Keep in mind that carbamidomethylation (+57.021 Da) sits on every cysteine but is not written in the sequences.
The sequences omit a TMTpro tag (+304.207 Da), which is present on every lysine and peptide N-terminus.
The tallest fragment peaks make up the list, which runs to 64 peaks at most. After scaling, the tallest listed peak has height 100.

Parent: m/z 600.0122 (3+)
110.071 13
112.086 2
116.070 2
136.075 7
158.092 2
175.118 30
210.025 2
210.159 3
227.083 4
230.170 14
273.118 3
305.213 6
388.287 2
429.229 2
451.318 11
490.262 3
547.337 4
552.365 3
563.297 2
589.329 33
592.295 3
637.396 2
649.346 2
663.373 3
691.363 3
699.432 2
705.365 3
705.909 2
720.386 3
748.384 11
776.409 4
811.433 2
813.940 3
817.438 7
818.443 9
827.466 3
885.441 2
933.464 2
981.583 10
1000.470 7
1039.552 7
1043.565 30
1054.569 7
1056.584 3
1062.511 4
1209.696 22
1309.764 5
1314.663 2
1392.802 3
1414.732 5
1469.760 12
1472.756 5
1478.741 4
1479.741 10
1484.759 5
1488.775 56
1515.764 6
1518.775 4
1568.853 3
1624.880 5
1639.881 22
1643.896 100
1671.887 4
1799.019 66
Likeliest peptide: KEDIDVTVDR
Posterior probability: 0.90
Precursor mass error: +1.0 ppm
Peak identities: immonium R-NH3 112.086, y1-NH3 158.092, y1 175.118, y2-NH3 273.118, whole tag 305.213, y4 490.262, y5 589.329, y7 817.438, b3 981.583, b5 1209.696

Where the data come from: The enzyme used for digestion was trypsin. Source instrument: Orbitrap Exploris 480. Fragments with a clear isotope pattern were recalculated as singly charged ions.